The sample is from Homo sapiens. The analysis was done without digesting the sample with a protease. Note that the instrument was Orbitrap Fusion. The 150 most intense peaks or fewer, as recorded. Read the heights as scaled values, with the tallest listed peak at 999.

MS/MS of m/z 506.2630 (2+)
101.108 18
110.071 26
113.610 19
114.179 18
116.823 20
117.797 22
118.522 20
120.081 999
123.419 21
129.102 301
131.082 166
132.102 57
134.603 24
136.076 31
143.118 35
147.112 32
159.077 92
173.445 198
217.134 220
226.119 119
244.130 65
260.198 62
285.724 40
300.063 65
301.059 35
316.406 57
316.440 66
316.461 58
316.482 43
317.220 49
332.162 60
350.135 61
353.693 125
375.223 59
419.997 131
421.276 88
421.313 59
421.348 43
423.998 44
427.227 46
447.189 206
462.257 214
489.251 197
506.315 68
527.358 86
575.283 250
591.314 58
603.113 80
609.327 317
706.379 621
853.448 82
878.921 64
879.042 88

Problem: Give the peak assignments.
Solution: y1 132.102; y2 260.198; y3 375.223; y4 462.257; y5 609.327; y6 706.379; y6²⁺ 353.693; y7 853.448; y7²⁺ 427.227; b2 159.077; y5-H2O 591.314; a2 131.082; DK internal 244.130; PFS internal 332.162; FSD internal 350.135; PFSD internal 447.189; PFSDK internal 575.283; immonium K 101.108; immonium F 120.081

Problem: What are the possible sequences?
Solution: SAFPFSDKL
Estimated confidence: 99%

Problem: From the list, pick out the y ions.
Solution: y1, y2, y3, y4, y5, y6 and y7.